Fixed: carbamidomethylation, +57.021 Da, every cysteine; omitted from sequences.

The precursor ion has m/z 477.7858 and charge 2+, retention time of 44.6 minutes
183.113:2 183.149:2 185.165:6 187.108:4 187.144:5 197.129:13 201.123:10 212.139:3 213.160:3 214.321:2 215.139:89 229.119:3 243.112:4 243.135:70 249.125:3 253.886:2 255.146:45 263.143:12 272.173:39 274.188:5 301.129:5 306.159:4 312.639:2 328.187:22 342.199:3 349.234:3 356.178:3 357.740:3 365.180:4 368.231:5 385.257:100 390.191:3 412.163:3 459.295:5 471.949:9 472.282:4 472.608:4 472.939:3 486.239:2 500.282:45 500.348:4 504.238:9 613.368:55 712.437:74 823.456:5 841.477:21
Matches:
#1 LEVLDIPR - near certain, 99%
Modified residues: none
Formula: C43H75N11O13
Monoisotopic mass: 953.5546 Da
Error: +2.6 ppm
Matched intensity: 82%
Bonds covered: 6 of 7
Neutral mass: 953.557 Da
Residues whose order the peaks leave open: P7-R8
Peak identities: internal VL-28 185.165 | internal EV-28 201.123 | internal VL 213.160 | a2 215.139 | internal EV 229.119 | b2 243.135 | y2-17 255.146 | y2 272.173 | internal VLD 328.187 | b3 342.199 | y3-17 368.231 | y3 385.257 | y4 500.282 | y5 613.368 | y6 712.437 | y7 841.477

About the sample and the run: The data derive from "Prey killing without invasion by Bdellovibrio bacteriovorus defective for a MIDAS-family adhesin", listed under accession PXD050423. The sample: organism: Escherichia coli prey with Bdellovibrio bacteriovorus predator; strain: B. bacteriovorus HD100 Δbd0875 on E. coli S17-1; material: empty bdelloplasts enriched by Percoll gradient; genotype: predator deletion of bd0875 (MIDAS adhesin). The peptides result from digestion with trypsin. Fragmentation was carried out by HCD, with Q Exactive as the instrument.